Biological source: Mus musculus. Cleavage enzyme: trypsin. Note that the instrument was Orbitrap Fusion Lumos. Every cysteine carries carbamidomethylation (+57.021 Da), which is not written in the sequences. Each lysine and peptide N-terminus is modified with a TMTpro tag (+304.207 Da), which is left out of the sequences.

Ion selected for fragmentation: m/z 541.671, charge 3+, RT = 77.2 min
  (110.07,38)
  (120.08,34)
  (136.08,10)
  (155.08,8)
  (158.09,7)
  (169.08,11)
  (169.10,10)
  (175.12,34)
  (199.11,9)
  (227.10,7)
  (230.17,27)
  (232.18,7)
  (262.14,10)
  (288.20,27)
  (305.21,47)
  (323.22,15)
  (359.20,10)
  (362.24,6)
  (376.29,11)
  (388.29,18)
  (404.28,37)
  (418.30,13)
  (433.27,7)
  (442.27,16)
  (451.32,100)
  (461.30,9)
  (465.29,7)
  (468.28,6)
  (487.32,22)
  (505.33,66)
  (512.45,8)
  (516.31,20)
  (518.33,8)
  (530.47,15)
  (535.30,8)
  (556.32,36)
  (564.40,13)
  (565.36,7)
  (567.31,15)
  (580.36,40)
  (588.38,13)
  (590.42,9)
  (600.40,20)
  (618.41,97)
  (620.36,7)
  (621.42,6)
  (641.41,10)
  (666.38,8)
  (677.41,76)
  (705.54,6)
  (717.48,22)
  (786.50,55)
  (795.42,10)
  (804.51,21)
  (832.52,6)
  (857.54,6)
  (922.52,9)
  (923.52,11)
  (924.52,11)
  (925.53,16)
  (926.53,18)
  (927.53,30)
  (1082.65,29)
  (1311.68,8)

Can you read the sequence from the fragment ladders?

Taking the precursor at m/z 541.671 with its charge of 3+, we get a neutral mass of 1621.991 Da.

Beginning at water plus a proton (19.018), read the y ions from the C-terminus:
y1 451.32: +432.30 = K(+304.21)
y2 580.36: +129.04 = E
y3 677.41: +97.05 = P
MH+ minus the last y ion: 945.59 = a gap, not read here

Start at 1.007 (a proton) and follow the b series from the N-terminus:
b1 404.28: +403.27 = V with the terminal +304.21
b2 505.33: +101.05 = T
b3 618.41: +113.08 = L/I
b4 717.48: +99.07 = V
b5 804.51: +87.03 = S

b 804.51 plus y 677.41 differs from the neutral mass plus two protons by 142.09 = a gap consistent with A + A

So far the sequence reads VTLVS[142.09 Da]PEK, with masses in place of the unread parts. Mass does not tell L from I, so L stands for either.

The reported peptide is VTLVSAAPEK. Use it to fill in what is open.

AA weighs 142.074, for the gap of 142.09.
Calculated mass 1621.990 Da; observed 1621.991 Da.

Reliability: 99%
Interpreted peaks: {"internal AP": 169.10, "internal PE-CO": 199.11, "internal PE": 227.10, "whole tag": 305.21, "a1": 376.29, "b1": 404.28, "y1": 451.32, "b2-H2O": 487.32, "b2": 505.33, "y2": 580.36, "a3": 590.42, "b3-H2O": 600.40, "b3": 618.41, "y3": 677.41, "b4": 717.48, "b5-H2O": 786.50, "b5": 804.51, "b6-H2O": 857.54}